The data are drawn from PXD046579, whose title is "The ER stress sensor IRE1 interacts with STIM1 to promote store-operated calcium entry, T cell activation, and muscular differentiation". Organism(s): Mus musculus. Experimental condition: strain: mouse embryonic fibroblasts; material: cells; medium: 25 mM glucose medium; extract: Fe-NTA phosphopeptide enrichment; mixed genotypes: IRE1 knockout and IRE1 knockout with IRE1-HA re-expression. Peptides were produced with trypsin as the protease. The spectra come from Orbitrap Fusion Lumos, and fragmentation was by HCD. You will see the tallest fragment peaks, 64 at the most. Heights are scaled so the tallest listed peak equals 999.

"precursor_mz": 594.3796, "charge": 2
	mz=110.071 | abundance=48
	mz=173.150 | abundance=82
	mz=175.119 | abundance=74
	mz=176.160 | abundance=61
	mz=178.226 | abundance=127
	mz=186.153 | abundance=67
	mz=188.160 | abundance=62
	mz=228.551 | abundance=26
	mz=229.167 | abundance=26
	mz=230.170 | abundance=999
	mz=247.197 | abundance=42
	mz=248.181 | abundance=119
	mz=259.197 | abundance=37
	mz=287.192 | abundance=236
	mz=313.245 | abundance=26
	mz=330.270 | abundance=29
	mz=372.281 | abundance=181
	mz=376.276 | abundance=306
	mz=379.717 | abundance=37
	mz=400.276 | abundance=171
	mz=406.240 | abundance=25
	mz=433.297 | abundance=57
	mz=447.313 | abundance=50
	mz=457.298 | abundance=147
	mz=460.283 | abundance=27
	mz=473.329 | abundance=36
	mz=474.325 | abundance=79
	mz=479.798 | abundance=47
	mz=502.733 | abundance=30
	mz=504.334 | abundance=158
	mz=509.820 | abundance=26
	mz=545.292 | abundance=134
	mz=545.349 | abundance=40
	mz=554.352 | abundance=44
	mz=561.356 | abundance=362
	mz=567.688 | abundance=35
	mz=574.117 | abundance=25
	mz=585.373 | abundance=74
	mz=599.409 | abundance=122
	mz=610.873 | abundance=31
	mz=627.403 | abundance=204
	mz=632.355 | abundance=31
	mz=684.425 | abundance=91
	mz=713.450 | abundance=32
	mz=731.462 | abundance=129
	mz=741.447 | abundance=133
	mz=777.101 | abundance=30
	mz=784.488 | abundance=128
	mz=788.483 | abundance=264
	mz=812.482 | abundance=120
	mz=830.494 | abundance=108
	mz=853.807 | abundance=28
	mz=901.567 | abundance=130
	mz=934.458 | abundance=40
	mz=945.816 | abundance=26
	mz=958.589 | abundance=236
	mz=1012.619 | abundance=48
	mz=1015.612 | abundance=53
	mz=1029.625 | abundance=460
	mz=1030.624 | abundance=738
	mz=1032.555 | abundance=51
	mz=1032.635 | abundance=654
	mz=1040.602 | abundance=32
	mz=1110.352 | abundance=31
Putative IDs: {"(tmt)-GILNGQK(tmt)": "95%"}
Precursor error: +0.6 ppm
Taxon: Mus musculus
Precursor neutral mass: 1186.745 Da
Assignments: 376.276: y(1) +K(tmt); 504.334: y(2) +Q; 561.356: y(3) +G; 788.483: y(5) +LN; 901.567: y(6) +I; 287.192: b(1) +(tmt)-G; 400.276: b(2) +I; 627.403: b(4) +LN; 684.425: b(5) +G; 812.482: b(6) +Q; 259.197: a(1); 372.281: a(2); 599.409: a(4); 784.488: a(6); 585.373: p-H2O++; 230.170: intact tag